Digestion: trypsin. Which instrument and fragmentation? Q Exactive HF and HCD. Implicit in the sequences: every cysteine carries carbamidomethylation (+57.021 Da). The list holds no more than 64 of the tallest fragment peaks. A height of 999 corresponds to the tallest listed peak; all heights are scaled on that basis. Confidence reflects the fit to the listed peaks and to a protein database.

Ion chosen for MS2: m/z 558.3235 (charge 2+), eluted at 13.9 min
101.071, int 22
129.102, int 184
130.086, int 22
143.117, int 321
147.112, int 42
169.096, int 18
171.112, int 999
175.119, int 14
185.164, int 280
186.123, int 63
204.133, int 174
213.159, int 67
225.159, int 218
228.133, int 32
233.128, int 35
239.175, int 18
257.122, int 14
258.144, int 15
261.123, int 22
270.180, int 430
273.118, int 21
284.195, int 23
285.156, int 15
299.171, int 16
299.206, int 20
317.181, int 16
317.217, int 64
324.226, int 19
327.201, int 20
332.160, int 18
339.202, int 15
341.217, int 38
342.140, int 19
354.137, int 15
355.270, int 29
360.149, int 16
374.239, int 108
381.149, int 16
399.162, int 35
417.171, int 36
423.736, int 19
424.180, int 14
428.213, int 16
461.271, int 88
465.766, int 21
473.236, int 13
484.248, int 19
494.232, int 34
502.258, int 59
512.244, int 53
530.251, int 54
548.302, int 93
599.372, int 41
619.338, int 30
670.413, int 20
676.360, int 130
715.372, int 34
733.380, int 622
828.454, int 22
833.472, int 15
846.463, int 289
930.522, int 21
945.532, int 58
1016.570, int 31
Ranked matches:
#1 VAVIGGASSGIGK	very strong
Modifications: none
Cleavages seen: 12 of 12
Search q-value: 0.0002
Order taken from the database: none
Ion assignments:
* 147.112 = y1
* 204.133 = y2
* 317.217 = y3
* 374.239 = y4
* 461.271 = y5
* 548.302 = y6
* 619.338 = y7
* 676.360 = y8
* 733.380 = y9
* 846.463 = y10
* 423.736 = y10^2+
* 945.532 = y11
* 1016.570 = y12
* 171.112 = b2
* 270.180 = b3
* 129.102 = y1-18
* 130.086 = y1-17
* 186.123 = y2-18
* 299.206 = y3-18
* 715.372 = y9-18
* 828.454 = y10-18
* 143.117 = a2
* 185.164 = internal-VI-28
* 213.159 = internal-VI
* 228.133 = internal-IGG
* 258.144 = internal-SGI
* 273.118 = internal-GGAS
* 284.195 = internal-AVI
* 299.171 = internal-IGGA
* 327.201 = internal-VIGG
* 341.217 = internal-AVIG